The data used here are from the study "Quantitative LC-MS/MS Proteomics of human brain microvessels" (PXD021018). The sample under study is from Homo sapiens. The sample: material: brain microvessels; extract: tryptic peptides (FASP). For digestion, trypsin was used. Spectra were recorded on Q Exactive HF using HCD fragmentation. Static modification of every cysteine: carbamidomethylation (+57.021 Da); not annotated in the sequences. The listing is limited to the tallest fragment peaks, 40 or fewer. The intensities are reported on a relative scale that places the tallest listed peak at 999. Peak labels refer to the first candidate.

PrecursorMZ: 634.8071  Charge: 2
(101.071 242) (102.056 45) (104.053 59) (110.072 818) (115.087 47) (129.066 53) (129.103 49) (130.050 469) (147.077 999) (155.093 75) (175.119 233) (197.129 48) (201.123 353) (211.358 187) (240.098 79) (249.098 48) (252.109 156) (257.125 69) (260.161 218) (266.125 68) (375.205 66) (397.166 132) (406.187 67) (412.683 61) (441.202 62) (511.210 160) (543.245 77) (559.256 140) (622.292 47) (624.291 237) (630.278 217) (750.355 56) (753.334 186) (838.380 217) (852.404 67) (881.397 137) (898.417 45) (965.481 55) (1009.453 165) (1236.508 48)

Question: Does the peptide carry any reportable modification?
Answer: None to report.

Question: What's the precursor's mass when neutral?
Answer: With 1.00728 as the proton mass, (m/z − 1.00728) × 2 = 1267.600 Da.

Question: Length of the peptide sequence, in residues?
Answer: A total of 10 residues.

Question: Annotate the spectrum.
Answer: y1 = 147.077, y2 = 260.161, b3 = 397.166, b4 = 511.210, b5 = 624.291, b6 = 753.334, b7 = 881.397, b7(2+) = 441.202, b8 = 1009.453, y1-H2O = 129.066, y1-NH3 = 130.050, internal HN = 252.109, internal QQ = 257.125, internal QH = 266.125, imm. Q = 101.071, imm. E = 102.056, imm. M = 104.053, imm. H = 110.072

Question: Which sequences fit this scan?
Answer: MQHNLEQQIQ [0.99]

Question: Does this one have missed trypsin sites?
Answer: Zero missed sites.